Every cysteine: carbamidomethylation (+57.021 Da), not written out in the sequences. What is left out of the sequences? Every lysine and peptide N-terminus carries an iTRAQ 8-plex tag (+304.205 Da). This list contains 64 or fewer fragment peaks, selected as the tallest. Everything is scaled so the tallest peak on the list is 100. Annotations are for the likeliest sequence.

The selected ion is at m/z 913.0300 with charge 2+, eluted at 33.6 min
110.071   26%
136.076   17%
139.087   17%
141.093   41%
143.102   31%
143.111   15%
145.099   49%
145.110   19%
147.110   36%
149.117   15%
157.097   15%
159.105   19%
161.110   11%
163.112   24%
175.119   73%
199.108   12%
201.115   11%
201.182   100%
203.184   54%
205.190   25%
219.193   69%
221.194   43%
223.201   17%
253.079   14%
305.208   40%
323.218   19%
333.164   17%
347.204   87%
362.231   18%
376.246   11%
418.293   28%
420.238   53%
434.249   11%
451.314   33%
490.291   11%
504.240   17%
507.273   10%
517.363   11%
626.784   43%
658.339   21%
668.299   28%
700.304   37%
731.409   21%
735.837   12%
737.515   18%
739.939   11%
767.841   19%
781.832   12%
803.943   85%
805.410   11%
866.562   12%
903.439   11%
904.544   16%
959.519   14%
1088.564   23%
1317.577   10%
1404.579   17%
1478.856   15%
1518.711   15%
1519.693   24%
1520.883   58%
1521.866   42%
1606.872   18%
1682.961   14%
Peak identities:
m/z 175.119: y1
m/z 347.204: y3
m/z 731.409: y7
m/z 737.515: b1
m/z 739.939: b8²⁺
m/z 866.562: b2
m/z 959.519: y9
m/z 1088.564: y10
m/z 1478.856: b8
Shortlist:
#1 KEVEGVIDATR (0.99)
Modifications: only the fixed ones; Theoretical neutral mass: 1824.0566 Da; Error: -6.1 ppm; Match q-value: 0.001; Source protein: MICOS complex subunit (C7M84_012785, A0A3R7NWY8); Residues: 80-90; Protein's organism: Penaeus vannamei

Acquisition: The specimen is from Penaeus vannamei. The enzyme used for digestion was trypsin. Instrument of acquisition: Q Exactive HF.